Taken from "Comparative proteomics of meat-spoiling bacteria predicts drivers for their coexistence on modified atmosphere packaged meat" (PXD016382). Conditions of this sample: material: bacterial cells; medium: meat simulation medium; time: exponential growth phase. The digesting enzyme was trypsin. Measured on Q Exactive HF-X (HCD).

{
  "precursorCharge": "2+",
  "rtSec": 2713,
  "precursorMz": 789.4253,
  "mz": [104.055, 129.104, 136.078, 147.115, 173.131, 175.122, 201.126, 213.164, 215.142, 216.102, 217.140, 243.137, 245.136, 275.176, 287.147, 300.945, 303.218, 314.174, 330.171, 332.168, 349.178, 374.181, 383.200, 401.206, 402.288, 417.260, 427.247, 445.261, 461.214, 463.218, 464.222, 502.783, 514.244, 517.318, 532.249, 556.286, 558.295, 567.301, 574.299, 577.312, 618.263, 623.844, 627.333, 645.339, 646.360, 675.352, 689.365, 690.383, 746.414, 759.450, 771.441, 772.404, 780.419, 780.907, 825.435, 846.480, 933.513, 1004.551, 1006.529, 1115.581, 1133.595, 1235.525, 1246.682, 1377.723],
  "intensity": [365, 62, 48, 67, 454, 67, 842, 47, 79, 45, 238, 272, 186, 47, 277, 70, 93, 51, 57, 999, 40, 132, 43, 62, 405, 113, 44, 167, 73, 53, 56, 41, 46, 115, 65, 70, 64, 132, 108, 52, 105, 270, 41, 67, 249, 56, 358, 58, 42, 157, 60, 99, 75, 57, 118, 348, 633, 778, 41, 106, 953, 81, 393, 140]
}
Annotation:
b3 332.168
y10 1133.595
b2 201.126
y9 1004.551
y8 933.513
a2 173.131
y3 402.288
y11 1246.682
Imm-M 104.055
y12²⁺ 689.365
y7 846.480
internal IE 243.137
y11²⁺ 623.844
y5 646.360
internal LM-CO 217.140
internal LM 245.136
y6 759.450
y12 1377.723
y10²⁺ 567.301
internal MIE 374.181
y4 517.318
b5 574.299
y10-H2O 1115.581
y2 303.218
internal IE-CO 215.142
prec-H2O²⁺ 780.419
b5-H2O 556.286
b6 645.339
y1 147.115
y10-H2O²⁺ 558.295
y1-H2O 129.104
internal IEAS 401.206
prec-NH3²⁺ 780.907
internal SIE 330.171
internal IEA 314.174
b4-H2O 427.247
y9²⁺ 502.783
Proposed sequence: SLMIEASSIEDVRK - 99%
Mods: none | Formula: C66H116N18O24S | Monoisotopic mass: 1576.8131 Da | Mass error: +14.6 ppm | Backbone bonds with an ion: 12 of 13 | Protein match: DNA-directed RNA polymerase subunit epsilon (rnpZA, A0A1D2KQ32) | Position in protein: 22-35 | Organism: Brochothrix thermosphacta